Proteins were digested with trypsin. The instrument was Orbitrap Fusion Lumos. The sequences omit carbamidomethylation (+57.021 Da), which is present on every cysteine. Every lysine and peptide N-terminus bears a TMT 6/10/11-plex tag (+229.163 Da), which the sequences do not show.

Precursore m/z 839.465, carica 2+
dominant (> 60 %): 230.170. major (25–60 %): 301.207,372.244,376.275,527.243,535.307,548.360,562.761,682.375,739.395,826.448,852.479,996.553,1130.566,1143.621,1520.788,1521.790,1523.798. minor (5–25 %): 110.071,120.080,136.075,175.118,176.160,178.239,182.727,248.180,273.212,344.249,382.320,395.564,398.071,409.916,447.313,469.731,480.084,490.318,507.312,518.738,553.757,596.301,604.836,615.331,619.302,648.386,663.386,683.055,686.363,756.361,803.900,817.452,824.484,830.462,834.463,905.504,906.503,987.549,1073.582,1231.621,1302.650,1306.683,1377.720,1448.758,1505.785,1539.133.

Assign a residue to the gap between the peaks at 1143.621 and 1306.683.
The gap is 163.062, which matches tyrosine (Y), residue mass 163.063.

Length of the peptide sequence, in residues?
Length: 11 residues.

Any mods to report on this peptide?
No, nothing to report.

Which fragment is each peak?
376.275 [y_1 +K] | 447.313 [y_2 +A] | 548.360 [y_3 +T] | 663.386 [y_4 +D] | 826.448 [y_5 +Y] | 996.553 [y_7 +GI] | 1143.621 [y_8 +F] | 1306.683 [y_9 +Y] | 1377.720 [y_10 +A] | 301.207 [b_1 +A] | 372.244 [b_2 +A] | 535.307 [b_3 +Y] | 682.375 [b_4 +F] | 739.395 [b_5 +G] | 852.479 [b_6 +I] | 1130.566 [b_8 +YD] | 1231.621 [b_9 +T] | 1302.650 [b_10 +A] | 834.463 [b_6-H2O] | 273.212 [a_1] | 344.249 [a_2] | 507.312 [a_3] | 824.484 [a_6] | 830.462 [precursor-H2O^2+] | 120.080 [F immonium] | 136.075 [Y immonium] | 230.170 [intact tag]

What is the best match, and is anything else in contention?
AAYFGIYDTAK
Reliability: 99%

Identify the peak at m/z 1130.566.
The peak at m/z 1130.566 is assigned to b_8, which represents the first 8 residues (AAYFGIYD), charge 1+.

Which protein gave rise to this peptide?
ADP/ATP translocase (SLC25A4, A0ABI7VVA2), residues 226 to 236; number of other genes with the same peptide: 1.

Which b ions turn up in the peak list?
b1, b2, b3, b4, b5, b6, b8, b9 and b10.